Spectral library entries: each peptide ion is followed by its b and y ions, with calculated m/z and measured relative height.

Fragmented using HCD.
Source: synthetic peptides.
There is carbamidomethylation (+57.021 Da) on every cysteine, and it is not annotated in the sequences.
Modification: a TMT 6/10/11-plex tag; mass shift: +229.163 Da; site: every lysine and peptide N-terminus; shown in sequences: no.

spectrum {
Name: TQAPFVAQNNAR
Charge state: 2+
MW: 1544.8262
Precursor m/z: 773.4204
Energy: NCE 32
peak_mz | Height % | label
:-: | :-: | :-:
175.119 | 20 | y1
246.156 | 5 | y2
331.218 | 34 | b1
360.199 | 3 | y3
459.276 | 53 | b2
474.242 | 5 | y4
508.767 | 3 | y9²⁺
530.314 | 68 | b3
544.286 | 1 | y10²⁺
602.300 | 6 | y5
627.366 | 3 | b4
673.338 | 18 | y6
772.406 | 10 | y7
774.435 | 27 | b5
873.503 | 34 | b6
919.474 | 6 | y8
944.540 | 21 | b7
1016.527 | 100 | y9
1072.599 | 10 | b8
1087.564 | 34 | y10
1186.642 | 5 | b9
1215.623 | 32 | y11
1300.685 | 6 | b10
1371.722 | 11 | b11
}

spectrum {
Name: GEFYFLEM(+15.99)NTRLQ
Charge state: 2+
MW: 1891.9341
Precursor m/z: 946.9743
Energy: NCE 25
peak_mz | Height % | label
:-: | :-: | :-:
416.234 | 100 | b2
563.303 | 50 | b3
726.366 | 50 | b4
778.388 | 50 | y6
817.398 | 50 | b11²⁺
873.434 | 50 | b5
873.940 | 100 | b12²⁺
907.430 | 50 | y7
986.518 | 50 | b6
1115.561 | 50 | b7
}

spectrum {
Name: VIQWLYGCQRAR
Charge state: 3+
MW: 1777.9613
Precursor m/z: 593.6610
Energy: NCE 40
peak_mz | Height % | label
:-: | :-: | :-:
175.119 | 59 | y1
246.156 | 8 | y2
265.662 | 2 | y4²⁺
329.239 | 35 | b1
345.677 | 2 | y5²⁺
374.188 | 4 | y6²⁺
402.257 | 2 | y3
442.323 | 46 | b2
455.719 | 5 | y7²⁺
512.261 | 3 | y8²⁺
530.316 | 1 | y4
570.381 | 100 | b3
669.330 | 6 | y10²⁺
690.346 | 1 | y5
725.872 | 11 | y11²⁺
747.368 | 9 | y6
756.461 | 33 | b4
767.414 | 5 | b10²⁺
910.431 | 11 | y7
1023.515 | 5 | y8
1089.629 | 1 | b7
1209.595 | 3 | y9
1337.653 | 2 | y10
}

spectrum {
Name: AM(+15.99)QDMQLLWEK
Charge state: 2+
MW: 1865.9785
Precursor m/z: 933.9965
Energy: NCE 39
peak_mz | Height % | label
:-: | :-: | :-:
301.207 | 57 | b1
376.276 | 100 | y1
448.243 | 9 | b2
505.318 | 53 | y2
576.301 | 3 | b3
691.398 | 58 | y3
804.482 | 36 | y4
822.369 | 3 | b5
917.566 | 18 | y5
950.427 | 9 | b6
1045.624 | 5 | y6
1063.511 | 8 | b7
1176.665 | 15 | y7
1291.692 | 4 | y8
1362.675 | 1 | b9
1419.750 | 2 | y9
}